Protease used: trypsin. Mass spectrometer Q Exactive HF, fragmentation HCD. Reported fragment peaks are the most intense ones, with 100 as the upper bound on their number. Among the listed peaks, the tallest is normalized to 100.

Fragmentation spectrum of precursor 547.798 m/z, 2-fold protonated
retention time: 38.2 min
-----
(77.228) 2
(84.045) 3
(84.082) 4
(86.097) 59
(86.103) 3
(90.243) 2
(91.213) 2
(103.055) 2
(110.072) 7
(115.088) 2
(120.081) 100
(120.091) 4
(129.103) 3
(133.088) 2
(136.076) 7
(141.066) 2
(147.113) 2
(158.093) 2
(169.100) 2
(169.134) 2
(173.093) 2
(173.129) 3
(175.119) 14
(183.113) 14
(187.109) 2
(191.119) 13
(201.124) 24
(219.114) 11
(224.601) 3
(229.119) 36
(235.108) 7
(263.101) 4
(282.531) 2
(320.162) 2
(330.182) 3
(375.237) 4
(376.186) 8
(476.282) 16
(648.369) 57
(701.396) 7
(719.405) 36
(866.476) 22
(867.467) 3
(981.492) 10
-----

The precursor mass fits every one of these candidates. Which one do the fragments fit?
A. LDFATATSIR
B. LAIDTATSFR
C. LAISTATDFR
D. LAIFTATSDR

A, sequence LDFATATSIR. The number of matched b and y ions is 9 for A, 2 for B, 2 for C and 2 for D.

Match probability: 0.99
What each peak is:
mz,ion
175.119,y1+
375.237,y3+
476.282,y4+
648.369,y6+
719.405,y7+
866.476,y8+
981.492,y9+
229.119,b2+
376.186,b3+
158.093,y1-NH3+
701.396,y7-H2O+
201.124,a2+
173.093,int AT
191.119,int FA-CO
219.114,int FA
235.108,int DF-CO
263.101,int DF
320.162,int FAT
86.097,immonium L/I
120.081,immonium F